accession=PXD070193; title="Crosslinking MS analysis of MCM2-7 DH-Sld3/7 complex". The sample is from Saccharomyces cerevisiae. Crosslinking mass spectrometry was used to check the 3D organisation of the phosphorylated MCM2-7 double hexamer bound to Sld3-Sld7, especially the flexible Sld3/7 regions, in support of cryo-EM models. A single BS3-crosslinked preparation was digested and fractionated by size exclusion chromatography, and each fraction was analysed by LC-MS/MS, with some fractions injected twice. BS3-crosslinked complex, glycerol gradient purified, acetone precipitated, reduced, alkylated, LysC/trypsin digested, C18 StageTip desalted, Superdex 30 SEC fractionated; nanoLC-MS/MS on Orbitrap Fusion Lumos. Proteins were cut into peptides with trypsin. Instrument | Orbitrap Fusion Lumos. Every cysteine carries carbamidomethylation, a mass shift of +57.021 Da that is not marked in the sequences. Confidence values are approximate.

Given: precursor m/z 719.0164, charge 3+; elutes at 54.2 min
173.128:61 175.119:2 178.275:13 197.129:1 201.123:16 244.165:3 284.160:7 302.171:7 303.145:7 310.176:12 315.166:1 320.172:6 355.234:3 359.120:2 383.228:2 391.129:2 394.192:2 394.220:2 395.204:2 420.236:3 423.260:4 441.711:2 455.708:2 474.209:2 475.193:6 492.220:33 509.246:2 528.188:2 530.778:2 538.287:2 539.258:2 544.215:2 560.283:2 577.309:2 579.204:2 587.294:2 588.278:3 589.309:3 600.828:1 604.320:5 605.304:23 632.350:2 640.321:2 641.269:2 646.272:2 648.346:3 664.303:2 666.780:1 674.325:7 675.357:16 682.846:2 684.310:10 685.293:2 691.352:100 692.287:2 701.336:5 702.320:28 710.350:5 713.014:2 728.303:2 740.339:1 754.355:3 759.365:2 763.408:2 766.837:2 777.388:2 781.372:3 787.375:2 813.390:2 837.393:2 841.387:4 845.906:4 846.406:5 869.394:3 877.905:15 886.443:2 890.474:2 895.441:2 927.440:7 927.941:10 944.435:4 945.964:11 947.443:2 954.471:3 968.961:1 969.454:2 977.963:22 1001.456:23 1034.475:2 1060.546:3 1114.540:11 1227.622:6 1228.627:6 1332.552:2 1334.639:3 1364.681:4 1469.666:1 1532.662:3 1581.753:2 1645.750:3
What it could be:
* SLTVNM(ox)EHLIGYNEDIYK: 0.99
Modified residues: oxidation on M6
Elemental formula: C95H147N23O32S
Calculated monoisotopic mass: 2154.0303 Da
Error: -1.4 ppm
Bond coverage: 12 of 17
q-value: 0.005
Source protein: Minichromosome maintenance protein 5 (MCM5, P29496)
Species: Saccharomyces cerevisiae
Specificity: one end was not made by the enzyme
Fragment ions:
173.128: a2+
201.123: b2+
284.160: b3-H2O+
302.171: b3+
310.176: y2+
315.166: TVN internal
359.120: NED internal
383.228: b4-H2O+
391.129: NM(ox)E internal
423.260: y3+
455.708: b8-H2O++
528.188: NM(ox)EH internal
538.287: y4+
674.325: y11-NH3++
682.846: y11++
713.014: parent-H2O+++
781.372: y6+
845.906: y14-CH4SO++
846.406: y14-CH4SO++ isotope
869.394: y14-NH3++
877.905: y14++
895.441: y15-CH4SO++
927.440: y15++
927.941: y15++ isotope
944.435: y7+
945.964: y16-CH4SO++
968.961: y16-H2O++
969.454: y16-NH3++
977.963: y16++
1001.456: y8+
1114.540: y9+
1227.622: y10+
1228.627: y10+ isotope
1364.681: y11+